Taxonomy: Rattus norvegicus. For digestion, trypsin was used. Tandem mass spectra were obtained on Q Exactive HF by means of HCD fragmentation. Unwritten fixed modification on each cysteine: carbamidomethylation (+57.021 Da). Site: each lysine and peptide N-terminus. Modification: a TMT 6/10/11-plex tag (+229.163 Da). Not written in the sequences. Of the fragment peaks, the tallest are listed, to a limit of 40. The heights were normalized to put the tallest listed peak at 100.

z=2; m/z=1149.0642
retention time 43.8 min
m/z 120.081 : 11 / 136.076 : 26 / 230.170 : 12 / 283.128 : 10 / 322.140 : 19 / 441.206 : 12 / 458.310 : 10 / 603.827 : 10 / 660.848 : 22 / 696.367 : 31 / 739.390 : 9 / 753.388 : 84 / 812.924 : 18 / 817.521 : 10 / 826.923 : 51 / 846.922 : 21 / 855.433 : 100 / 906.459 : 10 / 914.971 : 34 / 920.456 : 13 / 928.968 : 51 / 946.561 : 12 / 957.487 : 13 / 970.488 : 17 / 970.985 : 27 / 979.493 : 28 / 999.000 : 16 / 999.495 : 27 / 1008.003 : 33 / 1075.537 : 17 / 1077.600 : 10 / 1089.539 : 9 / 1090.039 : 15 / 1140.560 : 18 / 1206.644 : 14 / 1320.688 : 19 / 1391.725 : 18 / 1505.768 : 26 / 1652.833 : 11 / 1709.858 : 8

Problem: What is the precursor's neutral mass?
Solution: Result 2296.114 Da; calc: (m/z − 1.00728) × 2.

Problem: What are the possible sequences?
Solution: TKEEMENANFGFTGYT
Match probability: 0.99

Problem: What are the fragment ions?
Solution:
283.128,y2
817.521,b3
946.561,b4
1077.600,b5
1206.644,b6
1320.688,b7
1391.725,b8
696.367,b8++
1505.768,b9
753.388,b9++
1652.833,b10
826.923,b10++
1709.858,b11
855.433,b11++
928.968,b12++
979.493,b13++
1008.003,b14++
1089.539,b15++
322.140,y3-H2O
846.922,b11-NH3++
920.456,b12-NH3++
970.488,b13-H2O++
970.985,b13-NH3++
999.000,b14-H2O++
999.495,b14-NH3++
1140.560,p-NH3++
120.081,F immonium
136.076,Y immonium
230.170,intact tag
1090.039,b15++ 13C

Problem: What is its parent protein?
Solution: NADH dehydrogenase [ubiquinone] 1 alpha subcomplex subunit 13 (rCG_38845, A6KAA4), residues 95 to 110 (other genes whose proteins hold it: 1).

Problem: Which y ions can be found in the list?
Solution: y2.

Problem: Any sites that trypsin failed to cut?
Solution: 1, after K2.

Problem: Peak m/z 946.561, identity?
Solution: m/z 946.561, ion b4, the first 4 residues (TKEE), charge 1+.